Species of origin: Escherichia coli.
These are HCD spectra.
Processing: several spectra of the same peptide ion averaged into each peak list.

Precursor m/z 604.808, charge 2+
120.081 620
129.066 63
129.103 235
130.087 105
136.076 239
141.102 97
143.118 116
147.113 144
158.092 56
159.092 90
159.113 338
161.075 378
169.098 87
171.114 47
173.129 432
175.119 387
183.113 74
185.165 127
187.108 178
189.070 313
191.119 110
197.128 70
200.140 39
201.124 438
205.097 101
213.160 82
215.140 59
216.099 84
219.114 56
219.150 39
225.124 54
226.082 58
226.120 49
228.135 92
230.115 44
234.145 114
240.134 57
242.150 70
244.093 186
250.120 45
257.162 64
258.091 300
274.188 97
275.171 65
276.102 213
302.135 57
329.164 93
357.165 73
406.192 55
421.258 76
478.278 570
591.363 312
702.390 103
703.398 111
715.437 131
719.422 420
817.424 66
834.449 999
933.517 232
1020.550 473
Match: GMSVDQLGFVR (99%)
Molecular formula: C52H85N15O16S
Calculated mass: 1207.6019 Da
Explained intensity: 66%
Order taken from the database: G1-M2
Peak labels: 120.081 [imm(F)], 143.118 [int. LG-CO], 158.092 [y1-NH3], 159.113 [int. SV-CO], 161.075 [a2], 169.098 [int. SV-H2O], 171.114 [int. LG], 175.119 [y1], 187.108 [int. SV], 189.070 [b2], 205.097 [int. GF], 216.099 [int. DQ-CO], 242.150 [int. QL], 244.093 [int. DQ], 257.162 [y2-NH3], 258.091 [b3-H2O], 274.188 [y2], 276.102 [b3], 302.135 [int. SVD], 421.258 [y3], 478.278 [y4], 591.363 [y5], 702.390 [y6-NH3], 719.422 [y6], 817.424 [y7-NH3], 834.449 [y7], 933.517 [y8], 1020.550 [y9]